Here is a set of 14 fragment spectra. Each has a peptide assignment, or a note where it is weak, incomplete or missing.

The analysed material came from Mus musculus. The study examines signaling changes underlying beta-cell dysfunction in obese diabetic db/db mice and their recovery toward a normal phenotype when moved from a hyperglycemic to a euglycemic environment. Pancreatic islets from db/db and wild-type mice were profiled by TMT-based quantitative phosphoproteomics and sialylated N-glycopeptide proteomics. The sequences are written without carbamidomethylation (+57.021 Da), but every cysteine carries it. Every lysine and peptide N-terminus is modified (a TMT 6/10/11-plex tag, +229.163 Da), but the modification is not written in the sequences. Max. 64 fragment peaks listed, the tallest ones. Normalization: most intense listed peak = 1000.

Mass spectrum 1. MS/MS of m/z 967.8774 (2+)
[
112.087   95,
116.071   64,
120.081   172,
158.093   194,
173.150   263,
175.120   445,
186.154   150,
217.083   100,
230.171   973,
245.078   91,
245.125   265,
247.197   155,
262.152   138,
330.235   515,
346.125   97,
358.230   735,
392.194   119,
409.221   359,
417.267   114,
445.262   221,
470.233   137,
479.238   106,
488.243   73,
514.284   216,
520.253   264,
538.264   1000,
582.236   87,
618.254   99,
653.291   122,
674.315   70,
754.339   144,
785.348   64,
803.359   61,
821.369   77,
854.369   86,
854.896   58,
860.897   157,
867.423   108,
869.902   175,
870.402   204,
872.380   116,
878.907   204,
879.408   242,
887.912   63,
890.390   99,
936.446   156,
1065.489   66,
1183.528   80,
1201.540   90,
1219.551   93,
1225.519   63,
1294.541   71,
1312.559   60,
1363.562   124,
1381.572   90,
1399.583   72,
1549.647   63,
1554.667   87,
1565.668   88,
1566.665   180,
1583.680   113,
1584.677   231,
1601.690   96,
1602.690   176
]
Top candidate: QSS[Phospho]CES[Phospho]ITDEFSR (high, 90%) or QS[Phospho]SCES[Phospho]ITDEFSR (very low, 5%)
These differ only in where the modification sits.
Mods: phosphorylation on S3 and phosphorylation on S6
Elemental formula: C69[13C]4H118N19[15N]O35P2S
Bonds covered: 10 of 12
Annotated peaks, taking the likeliest candidate: Imm-R-NH3 112.087 | Imm-F 120.081 | y1-NH3 158.093 | y1 175.120 | internal TD 217.083 | cleaved tag 230.171 | internal DE 245.078 | y2-NH3 245.125 | y2 262.152 | a1 330.235 | internal TDE 346.125 | b1 358.230 | y3-NH3 392.194 | y3 409.221 | a2 417.267 | b2 445.262 | b3-H3PO4 514.284 | y4-H2O 520.253 | y4 538.264 | y9++ 582.236 | y5 653.291 | b4-H3PO4 674.315 | y6 754.339 | b5-H3PO4 803.359 | y7 867.423 | y8-H3PO4 936.446 | y9-H3PO4 1065.489 | y10-H3PO4 1225.519

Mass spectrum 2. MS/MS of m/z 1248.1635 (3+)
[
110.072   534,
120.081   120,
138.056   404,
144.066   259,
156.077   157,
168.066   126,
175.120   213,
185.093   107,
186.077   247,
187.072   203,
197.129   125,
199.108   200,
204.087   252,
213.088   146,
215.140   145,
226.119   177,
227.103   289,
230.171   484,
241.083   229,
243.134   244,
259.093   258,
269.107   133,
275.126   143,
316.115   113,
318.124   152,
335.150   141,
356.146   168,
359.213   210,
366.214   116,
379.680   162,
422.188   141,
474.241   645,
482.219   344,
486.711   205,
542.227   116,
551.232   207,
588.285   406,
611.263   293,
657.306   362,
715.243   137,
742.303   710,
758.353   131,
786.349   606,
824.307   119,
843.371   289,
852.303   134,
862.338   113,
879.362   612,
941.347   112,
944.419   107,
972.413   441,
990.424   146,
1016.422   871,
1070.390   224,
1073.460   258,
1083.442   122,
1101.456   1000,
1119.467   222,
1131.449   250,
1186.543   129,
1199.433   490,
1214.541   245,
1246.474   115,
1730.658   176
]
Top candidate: EDNS[Phospho]EGEEILEEVGGDPEEEDDHHMEFCR selected as M+1 (very high, 99%)
Mods: phosphorylation on S4
Elemental formula: C146[13C]4H223N39[15N]O66PS2
Bonds covered: 16 of 28
Annotated peaks: Imm-H 110.072 | Imm-F 120.081 | y1 175.120 | internal DP-CO 185.093 | internal EG 187.072 | internal PE-CO 199.108 | internal DP 213.088 | internal EI-CO 215.140 | internal PE 227.103 | cleaved tag 230.171 | internal EE-H2O 241.083 | internal EI 243.134 | internal EE 259.093 | internal HM 269.107 | internal HH 275.126 | internal EGE 316.115 | y2-NH3 318.124 | y2 335.150 | internal PEE 356.146 | b1 359.213 | b2 474.241 | y3 482.219 | b3 588.285 | y4 611.263 | b4-H3PO4 657.306 | internal PEEEDD 715.243 | y5 742.303 | b5-H3PO4 786.349 | b6-H3PO4 843.371 | y6-NH3 862.338 | y6 879.362 | b6 941.347 | b7-H3PO4 972.413 | y7 1016.422 | b7 1070.390 | b8-H3PO4 1101.456 | y8 1131.449 | b8 1199.433 | b9-H3PO4 1214.541 | y9 1246.474 | y13 1730.658

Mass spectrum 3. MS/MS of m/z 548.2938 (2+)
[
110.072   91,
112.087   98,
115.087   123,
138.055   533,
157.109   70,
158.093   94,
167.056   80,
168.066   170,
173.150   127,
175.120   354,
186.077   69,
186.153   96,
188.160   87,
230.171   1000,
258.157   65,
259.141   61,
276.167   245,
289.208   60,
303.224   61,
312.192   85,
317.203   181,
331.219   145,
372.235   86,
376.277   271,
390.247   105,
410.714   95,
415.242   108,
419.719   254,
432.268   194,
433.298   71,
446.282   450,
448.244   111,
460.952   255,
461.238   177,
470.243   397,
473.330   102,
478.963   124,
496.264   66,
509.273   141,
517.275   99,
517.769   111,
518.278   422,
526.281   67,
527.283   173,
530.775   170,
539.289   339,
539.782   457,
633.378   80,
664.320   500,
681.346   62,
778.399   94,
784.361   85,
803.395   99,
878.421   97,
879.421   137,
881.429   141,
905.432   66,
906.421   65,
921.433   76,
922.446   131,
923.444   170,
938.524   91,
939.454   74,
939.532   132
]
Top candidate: SMTN[Deamidated]RTR (very high, 99%)
Mods: deamidation on N4
Elemental formula: C40[13C]4H79N14[15N]O15S
Bonds covered: 5 of 6
Annotated peaks: Imm-R-NH3 112.087 | y1-H2O 157.109 | y1-NH3 158.093 | y1 175.120 | cleaved tag 230.171 | y2-H2O 258.157 | y2-NH3 259.141 | y2 276.167 | a1 289.208 | b1 317.203 | b5++ 410.714 | y3-NH3 415.242 | y3 432.268 | b2 448.244 | b6++ 461.238 | precursor-H2O++ 539.289 | precursor-NH3++ 539.782 | b4 664.320 | b5-NH3 803.395

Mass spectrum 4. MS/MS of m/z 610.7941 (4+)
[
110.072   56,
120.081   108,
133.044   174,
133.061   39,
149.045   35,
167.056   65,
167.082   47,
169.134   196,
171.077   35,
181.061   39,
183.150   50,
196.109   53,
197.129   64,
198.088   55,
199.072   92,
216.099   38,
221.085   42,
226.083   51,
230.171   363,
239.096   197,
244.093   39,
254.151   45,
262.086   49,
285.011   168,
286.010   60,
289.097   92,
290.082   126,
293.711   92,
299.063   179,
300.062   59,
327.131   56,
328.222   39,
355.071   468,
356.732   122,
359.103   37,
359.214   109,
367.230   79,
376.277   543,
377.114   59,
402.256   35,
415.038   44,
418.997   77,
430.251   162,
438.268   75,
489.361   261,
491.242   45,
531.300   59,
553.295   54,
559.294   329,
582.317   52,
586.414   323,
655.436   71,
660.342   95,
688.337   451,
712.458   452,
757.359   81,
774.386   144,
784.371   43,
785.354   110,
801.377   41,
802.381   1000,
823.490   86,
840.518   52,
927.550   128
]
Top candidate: EAEENPVGACESQGS[Phospho]PLK (very high, 99%)
Mods: phosphorylation on S15
Elemental formula: C93[13C]8H165N24[15N]2O39PS
Bonds covered: 8 of 17
Annotated peaks: Imm-C(cam) 133.044 | internal PV-CO 169.134 | internal PV 197.129 | internal SQ-H2O 198.088 | internal SQ 216.099 | internal EN-H2O 226.083 | cleaved tag 230.171 | internal EN 244.093 | internal PVG 254.151 | internal CE-CO 262.086 | internal GAC 289.097 | internal CE 290.082 | y3++ 293.711 | y4-H3PO4++ 328.222 | y5-H3PO4++ 356.732 | internal CES-H2O 359.103 | b1 359.214 | y1 376.277 | internal CES 377.114 | a2 402.256 | b2 430.251 | y2 489.361 | a3 531.300 | b3 559.294 | y3 586.414 | y4-H3PO4 655.436 | a4 660.342 | b4 688.337 | y5-H3PO4 712.458 | a5 774.386 | b5-H2O 784.371 | b5-NH3 785.354 | b5 802.381 | y6-H3PO4 840.518 | y7-H3PO4 927.550

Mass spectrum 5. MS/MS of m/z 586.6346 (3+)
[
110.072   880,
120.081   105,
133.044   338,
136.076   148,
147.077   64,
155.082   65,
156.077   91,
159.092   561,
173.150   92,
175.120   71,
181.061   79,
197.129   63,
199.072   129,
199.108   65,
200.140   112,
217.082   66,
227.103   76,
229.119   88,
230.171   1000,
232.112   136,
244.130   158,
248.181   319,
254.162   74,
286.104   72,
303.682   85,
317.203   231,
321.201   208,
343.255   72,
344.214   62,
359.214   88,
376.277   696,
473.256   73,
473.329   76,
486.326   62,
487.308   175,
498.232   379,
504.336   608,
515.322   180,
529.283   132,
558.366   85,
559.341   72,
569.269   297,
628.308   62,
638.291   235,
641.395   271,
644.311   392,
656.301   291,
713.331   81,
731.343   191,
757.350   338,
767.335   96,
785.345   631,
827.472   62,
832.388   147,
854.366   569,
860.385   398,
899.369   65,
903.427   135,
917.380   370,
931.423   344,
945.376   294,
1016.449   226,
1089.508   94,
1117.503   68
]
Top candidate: SPN[Deamidated]DSEAWHQK (very high, 99%)
Mods: deamidation on N3
Elemental formula: C71[13C]8H118N18[15N]2O25
Bonds covered: 9 of 10
Annotated peaks: Imm-H 110.072 | Imm-W 159.092 | cleaved tag 230.171 | b1 317.203 | y3++ 321.201 | y1 376.277 | y2-H2O 486.326 | y2-NH3 487.308 | y2 504.336 | b3 529.283 | y3 641.395 | b4 644.311 | b5-H2O 713.331 | b5 731.343 | y4 827.472 | a6 832.388 | b6 860.385 | a7 903.427 | b7 931.423 | a8 1089.508 | b8 1117.503

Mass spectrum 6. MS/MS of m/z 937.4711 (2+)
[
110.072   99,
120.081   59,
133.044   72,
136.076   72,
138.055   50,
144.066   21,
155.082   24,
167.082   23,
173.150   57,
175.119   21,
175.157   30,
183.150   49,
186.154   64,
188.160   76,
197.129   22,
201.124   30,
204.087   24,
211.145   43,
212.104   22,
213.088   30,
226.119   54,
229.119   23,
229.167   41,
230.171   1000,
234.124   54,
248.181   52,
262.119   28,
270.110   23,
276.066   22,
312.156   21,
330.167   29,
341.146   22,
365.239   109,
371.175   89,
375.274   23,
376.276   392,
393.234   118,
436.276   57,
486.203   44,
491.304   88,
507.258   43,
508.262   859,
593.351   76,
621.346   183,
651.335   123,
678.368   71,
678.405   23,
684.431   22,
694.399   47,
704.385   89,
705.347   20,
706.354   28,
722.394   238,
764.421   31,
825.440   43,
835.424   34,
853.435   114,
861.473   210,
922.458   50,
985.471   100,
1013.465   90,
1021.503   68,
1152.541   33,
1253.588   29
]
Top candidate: YN[Deamidated]ITMCPLCDK (very high, 99%)
Mods: deamidation on N2
Elemental formula: C75[13C]8H134N16[15N]2O24S3
Bonds covered: 10 of 10
Annotated peaks: Imm-C(cam) 133.044 | Imm-Y 136.076 | internal PL-CO 183.150 | internal N[Deamidated]I-CO 201.124 | internal PL 211.145 | internal N[Deamidated]I 229.119 | cleaved tag 230.171 | internal CD 276.066 | internal N[Deamidated]IT-H2O 312.156 | internal N[Deamidated]IT 330.167 | a1 365.239 | internal CPL 371.175 | y1 376.276 | b1 393.234 | internal PLCD 486.203 | y2 491.304 | b2 508.262 | a3 593.351 | b3 621.346 | y3 651.335 | a4 694.399 | b4-H2O 704.385 | b4 722.394 | y4 764.421 | a5 825.440 | b5-H2O 835.424 | b5 853.435 | y5 861.473 | a6 985.471 | b6 1013.465 | y6 1021.503 | y7 1152.541 | y8 1253.588

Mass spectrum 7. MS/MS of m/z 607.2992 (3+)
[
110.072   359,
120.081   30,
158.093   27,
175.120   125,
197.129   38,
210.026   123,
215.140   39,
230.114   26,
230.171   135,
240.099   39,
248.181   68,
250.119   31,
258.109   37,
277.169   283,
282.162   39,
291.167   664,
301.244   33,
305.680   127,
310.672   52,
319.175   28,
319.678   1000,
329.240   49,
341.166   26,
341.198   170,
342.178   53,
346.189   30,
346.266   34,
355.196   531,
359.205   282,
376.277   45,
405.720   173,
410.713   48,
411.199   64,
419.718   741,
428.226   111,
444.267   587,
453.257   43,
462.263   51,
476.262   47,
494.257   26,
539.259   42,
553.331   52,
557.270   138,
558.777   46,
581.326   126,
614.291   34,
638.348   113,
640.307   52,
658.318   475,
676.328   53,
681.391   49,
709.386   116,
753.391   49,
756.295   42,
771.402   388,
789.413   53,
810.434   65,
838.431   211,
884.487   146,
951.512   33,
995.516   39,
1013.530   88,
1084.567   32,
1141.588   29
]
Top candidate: VDHGAEIITQ[Deamidated]S[Phospho]PSR (very high, 98%)
Mods: deamidation on Q10 and phosphorylation on S11
Elemental formula: C71[13C]4H124N20[15N]O29P
Bonds covered: 10 of 13
Annotated peaks: Imm-H 110.072 | y1-NH3 158.093 | y1 175.120 | internal IT-H2O 197.129 | internal IT 215.140 | cleaved tag 230.171 | internal GAE-H2O 240.099 | internal GAE 258.109 | b3-H2O++ 282.162 | b3++ 291.167 | a1 301.244 | b4-H2O++ 310.672 | b4++ 319.678 | b1 329.240 | y3-H2O 341.198 | y3-NH3 342.178 | b5-H2O++ 346.189 | b5++ 355.196 | y3 359.205 | b6-H2O++ 410.713 | b6++ 419.718 | y4-H3PO4 428.226 | b2 444.267 | b7++ 476.262 | a3 553.331 | y5-H3PO4 557.270 | b3 581.326 | b4 638.348 | y6-H3PO4 658.318 | a5 681.391 | b5 709.386 | y6 756.295 | y7-H3PO4 771.402 | a6 810.434 | b6 838.431 | y8-H3PO4 884.487 | b7 951.512 | y9-H3PO4 1013.530 | y10-H3PO4 1084.567 | y11-H3PO4 1141.588

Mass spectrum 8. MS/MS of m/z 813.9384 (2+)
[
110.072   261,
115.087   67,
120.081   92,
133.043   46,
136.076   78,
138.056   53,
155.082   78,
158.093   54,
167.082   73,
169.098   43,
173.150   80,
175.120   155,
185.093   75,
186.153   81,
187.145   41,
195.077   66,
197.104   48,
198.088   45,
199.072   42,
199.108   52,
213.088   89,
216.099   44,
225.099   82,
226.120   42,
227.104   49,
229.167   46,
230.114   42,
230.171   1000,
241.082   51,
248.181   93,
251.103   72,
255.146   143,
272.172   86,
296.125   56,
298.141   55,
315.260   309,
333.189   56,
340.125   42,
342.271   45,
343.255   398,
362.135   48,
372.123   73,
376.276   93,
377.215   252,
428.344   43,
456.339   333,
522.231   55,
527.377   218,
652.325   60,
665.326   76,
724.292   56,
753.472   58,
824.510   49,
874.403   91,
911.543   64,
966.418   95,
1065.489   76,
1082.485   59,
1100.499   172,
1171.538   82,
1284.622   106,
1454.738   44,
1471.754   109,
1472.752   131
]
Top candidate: ILAPEASHSN[Deamidated]TTR (very high, 99%)
Mods: deamidation on N10
Elemental formula: C66[13C]4H116N19[15N]O24
Bonds covered: 8 of 12
Annotated peaks: Imm-H 110.072 | y1-NH3 158.093 | y1 175.120 | cleaved tag 230.171 | internal APE 298.141 | a1 315.260 | internal HSN[Deamidated] 340.125 | b1 343.255 | y3 377.215 | a2 428.344 | b2 456.339 | internal PEASH 522.231 | b3 527.377 | b5 753.472 | b6 824.510 | y8 874.403 | b7 911.543 | y10-H2O 1082.485 | y10 1100.499 | y11 1171.538 | y12 1284.622

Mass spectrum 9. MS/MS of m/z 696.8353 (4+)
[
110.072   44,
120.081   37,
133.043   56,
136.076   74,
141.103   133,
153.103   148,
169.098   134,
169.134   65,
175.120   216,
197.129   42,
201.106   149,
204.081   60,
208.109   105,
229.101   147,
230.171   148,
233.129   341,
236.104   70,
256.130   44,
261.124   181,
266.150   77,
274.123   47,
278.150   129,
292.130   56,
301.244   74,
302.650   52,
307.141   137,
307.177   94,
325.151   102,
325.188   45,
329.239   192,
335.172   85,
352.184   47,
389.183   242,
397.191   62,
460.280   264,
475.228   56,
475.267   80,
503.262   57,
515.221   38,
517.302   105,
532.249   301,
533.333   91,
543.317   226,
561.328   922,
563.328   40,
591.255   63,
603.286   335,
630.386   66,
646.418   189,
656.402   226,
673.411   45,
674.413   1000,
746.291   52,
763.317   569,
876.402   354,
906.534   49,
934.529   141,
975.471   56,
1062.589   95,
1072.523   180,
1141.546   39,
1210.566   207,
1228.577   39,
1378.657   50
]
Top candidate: VMTIPYQPMPASS[Phospho]PVICAGGQDR (high, 85%) or VMTIPYQPMPAS[Phospho]SPVICAGGQDR (very low, 15%)
These differ only in where the modification sits.
Mods: phosphorylation on S13
Elemental formula: C114[13C]4H192N30[15N]O38PS3
Bonds covered: 14 of 22
Annotated peaks, taking the likeliest candidate: Imm-C(cam) 133.043 | Imm-Y 136.076 | internal PA-CO 141.103 | internal PA 169.098 | internal PV-CO 169.134 | y1 175.120 | internal PV 197.129 | internal PM-CO 201.106 | internal PM 229.101 | cleaved tag 230.171 | internal PY-CO 233.129 | internal PAS 256.130 | internal PY 261.124 | internal IC 274.123 | internal YQ 292.130 | a1 301.244 | b1 329.239 | internal PYQ 389.183 | internal PMPA 397.191 | b2 460.280 | y4 475.228 | y5-NH3 515.221 | y5 532.249 | a3 533.333 | b3-H2O 543.317 | b3 561.328 | y6 603.286 | a4 646.418 | b4-H2O 656.402 | b4 674.413 | y7-NH3 746.291 | y7 763.317 | y8 876.402 | a6 906.534 | b6 934.529 | y9 975.471 | b7 1062.589 | y10 1072.523 | y11-H3PO4 1141.546

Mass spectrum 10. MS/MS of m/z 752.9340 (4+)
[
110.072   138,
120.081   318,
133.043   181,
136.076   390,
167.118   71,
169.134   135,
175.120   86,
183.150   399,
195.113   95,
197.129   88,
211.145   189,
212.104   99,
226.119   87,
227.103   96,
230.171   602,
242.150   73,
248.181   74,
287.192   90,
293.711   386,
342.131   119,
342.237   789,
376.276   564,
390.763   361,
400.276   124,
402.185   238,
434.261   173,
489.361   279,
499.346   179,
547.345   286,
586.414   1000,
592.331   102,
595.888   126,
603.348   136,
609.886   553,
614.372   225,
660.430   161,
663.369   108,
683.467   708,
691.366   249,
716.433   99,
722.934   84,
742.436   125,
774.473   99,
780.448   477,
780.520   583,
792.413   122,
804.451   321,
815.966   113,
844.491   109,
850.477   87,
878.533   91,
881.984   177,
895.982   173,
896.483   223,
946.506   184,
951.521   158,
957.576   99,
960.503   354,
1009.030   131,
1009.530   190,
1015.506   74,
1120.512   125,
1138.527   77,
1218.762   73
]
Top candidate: GFLINSKPEN[Deamidated]ACEPIVPPPLK (moderate, 80%) or GFLIN[Deamidated]SKPENACEPIVPPPLK (very low, 10%)
Annotated peaks, taking the likeliest candidate: Imm-F 120.081 | Imm-C(cam) 133.043 | internal PP-CO 167.118 | internal VP-CO 169.134 | internal PI-CO 183.150 | internal PP 195.113 | internal VP 197.129 | internal PI 211.145 | internal PE 227.103 | cleaved tag 230.171 | b1 287.192 | y3++ 293.711 | internal PEN[Deamidated] 342.131 | y4++ 342.237 | y1 376.276 | y5++ 390.763 | b2 434.261 | y2 489.361 | b3 547.345 | y3 586.414 | b7++ 609.886 | b4 660.430 | y4 683.467 | b9++ 722.934 | b5 774.473 | b10++ 780.448 | y5 780.520 | b11++ 815.966 | b12++ 895.982 | b12++ isotope 896.483 | b13++ 960.503 | b14++ 1009.030 | b14++ isotope 1009.530 | b7 1218.762

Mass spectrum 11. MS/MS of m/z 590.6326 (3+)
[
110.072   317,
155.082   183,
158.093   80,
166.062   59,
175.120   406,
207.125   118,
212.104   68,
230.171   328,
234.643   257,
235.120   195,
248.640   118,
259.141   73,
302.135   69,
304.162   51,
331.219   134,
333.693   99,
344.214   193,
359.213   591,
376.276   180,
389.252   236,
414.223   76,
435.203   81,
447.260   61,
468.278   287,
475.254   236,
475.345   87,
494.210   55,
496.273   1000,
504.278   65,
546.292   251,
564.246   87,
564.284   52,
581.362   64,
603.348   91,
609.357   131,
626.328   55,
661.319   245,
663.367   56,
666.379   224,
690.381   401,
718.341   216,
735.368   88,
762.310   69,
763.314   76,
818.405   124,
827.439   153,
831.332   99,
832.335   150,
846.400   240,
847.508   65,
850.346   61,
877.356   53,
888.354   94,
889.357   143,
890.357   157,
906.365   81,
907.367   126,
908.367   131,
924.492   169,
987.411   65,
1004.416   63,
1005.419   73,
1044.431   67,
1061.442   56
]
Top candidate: NMAN[Deamidated]GQPHSVN[Deamidated]ITR (very high, 99%)
Mods: deamidation on N4 and deamidation on N11
Elemental formula: C70[13C]4H121N22[15N]O25S
Bonds covered: 12 of 13
Annotated peaks: Imm-H 110.072 | y1-NH3 158.093 | y1 175.120 | cleaved tag 230.171 | y2-NH3 259.141 | internal SVN[Deamidated] 302.135 | b1 344.214 | y3 389.252 | y7++ 414.223 | a2 447.260 | b2 475.254 | y4 504.278 | b3 546.292 | y5 603.348 | b4 661.319 | y6 690.381 | b5 718.341 | a6 818.405 | y7 827.439 | b6 846.400 | y8 924.492

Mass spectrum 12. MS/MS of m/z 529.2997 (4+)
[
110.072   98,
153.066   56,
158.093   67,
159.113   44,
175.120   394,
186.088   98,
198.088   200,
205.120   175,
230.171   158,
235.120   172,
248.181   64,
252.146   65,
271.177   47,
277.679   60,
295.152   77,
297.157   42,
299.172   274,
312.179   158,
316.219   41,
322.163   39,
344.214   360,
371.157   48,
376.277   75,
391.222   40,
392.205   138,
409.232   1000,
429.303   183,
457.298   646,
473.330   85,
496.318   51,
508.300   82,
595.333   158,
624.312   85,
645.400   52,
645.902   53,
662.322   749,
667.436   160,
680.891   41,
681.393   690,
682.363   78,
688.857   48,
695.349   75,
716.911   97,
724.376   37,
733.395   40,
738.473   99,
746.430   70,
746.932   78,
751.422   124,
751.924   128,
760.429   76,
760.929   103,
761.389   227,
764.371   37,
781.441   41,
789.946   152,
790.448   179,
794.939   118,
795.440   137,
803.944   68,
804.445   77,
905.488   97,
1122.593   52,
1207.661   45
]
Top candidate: none found

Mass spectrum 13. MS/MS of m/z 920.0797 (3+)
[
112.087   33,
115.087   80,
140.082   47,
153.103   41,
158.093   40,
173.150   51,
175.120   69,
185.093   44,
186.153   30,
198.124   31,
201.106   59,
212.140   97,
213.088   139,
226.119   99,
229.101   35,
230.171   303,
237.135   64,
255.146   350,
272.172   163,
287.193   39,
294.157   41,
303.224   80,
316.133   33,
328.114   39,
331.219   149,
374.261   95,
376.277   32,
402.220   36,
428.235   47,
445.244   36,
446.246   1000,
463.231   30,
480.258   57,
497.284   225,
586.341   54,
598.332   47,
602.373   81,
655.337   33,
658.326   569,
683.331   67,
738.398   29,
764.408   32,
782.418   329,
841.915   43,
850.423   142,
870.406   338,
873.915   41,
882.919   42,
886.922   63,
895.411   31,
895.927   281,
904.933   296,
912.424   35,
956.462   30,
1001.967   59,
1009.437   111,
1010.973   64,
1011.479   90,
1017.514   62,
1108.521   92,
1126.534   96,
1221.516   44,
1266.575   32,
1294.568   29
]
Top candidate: TDPDPDPMSGGPRPCS[Phospho]PSTPQPR (high, 85%) or TDPDPDPMS[Phospho]GGPRPCSPSTPQPR (very low, 10%)
These differ only in where the modification sits.
Mods: phosphorylation on S16
Elemental formula: C108[13C]4H178N32[15N]O42PS2
Bonds covered: 9 of 22
Annotated peaks, taking the likeliest candidate: Imm-R-NH3 112.087 | y1-NH3 158.093 | y1 175.120 | internal PS 185.093 | internal PQ-CO 198.124 | internal PM-CO 201.106 | internal DP 213.088 | internal PQ 226.119 | internal PM 229.101 | cleaved tag 230.171 | y2-NH3 255.146 | y2 272.172 | a1 303.224 | internal PMS 316.133 | internal DPD 328.114 | b1 331.219 | b2-H2O 428.235 | b2 446.246 | y4-NH3 480.258 | y4 497.284 | y5 598.332 | b4 658.326 | y7-H2O 764.408 | y7 782.418 | b6 870.406 | y17-H3PO4++ 895.927 | y19-H3PO4++ 1001.967 | y9-H3PO4 1011.479 | y10-H3PO4 1108.521

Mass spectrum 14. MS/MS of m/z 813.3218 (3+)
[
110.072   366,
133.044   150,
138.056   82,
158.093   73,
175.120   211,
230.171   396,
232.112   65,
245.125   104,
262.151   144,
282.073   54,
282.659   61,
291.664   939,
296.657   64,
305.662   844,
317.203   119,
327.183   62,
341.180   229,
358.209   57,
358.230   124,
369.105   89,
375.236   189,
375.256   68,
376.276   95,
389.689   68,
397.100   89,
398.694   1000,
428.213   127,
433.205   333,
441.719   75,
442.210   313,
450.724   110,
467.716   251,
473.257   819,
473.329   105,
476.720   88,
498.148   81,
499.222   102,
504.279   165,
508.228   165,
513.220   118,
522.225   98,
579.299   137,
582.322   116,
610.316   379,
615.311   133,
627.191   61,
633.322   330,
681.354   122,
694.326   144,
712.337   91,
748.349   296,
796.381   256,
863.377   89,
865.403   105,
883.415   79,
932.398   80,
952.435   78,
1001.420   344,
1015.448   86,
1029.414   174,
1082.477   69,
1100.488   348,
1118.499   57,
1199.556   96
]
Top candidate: QDHADSCVVS[Phospho]S[Phospho]DDEELSR (moderate, 65%) or QDHADS[Phospho]CVVSS[Phospho]DDEELSR (very low, 25%) or QDHADS[Phospho]CVVS[Phospho]SDDEELSR (very low, 5%)
These differ only in where the modification sits.
Annotated peaks, taking the likeliest candidate: Imm-H 110.072 | Imm-C(cam) 133.044 | y1-NH3 158.093 | y1 175.120 | cleaved tag 230.171 | y2-NH3 245.125 | y2 262.151 | b3-H2O++ 296.657 | b3++ 305.662 | b4++ 341.180 | y3-NH3 358.209 | b1 358.230 | y3 375.236 | b5-H2O++ 389.689 | b5++ 398.694 | b6-H2O++ 433.205 | b6++ 442.210 | b2 473.257 | y4 504.279 | b7-H2O++ 513.220 | b7++ 522.225 | a3 582.322 | b3 610.316 | y5-H2O 615.311 | y5 633.322 | b4 681.354 | y6 748.349 | b5 796.381 | y7 863.377 | b6-H2O 865.403 | b6 883.415 | y8-H3PO4 932.398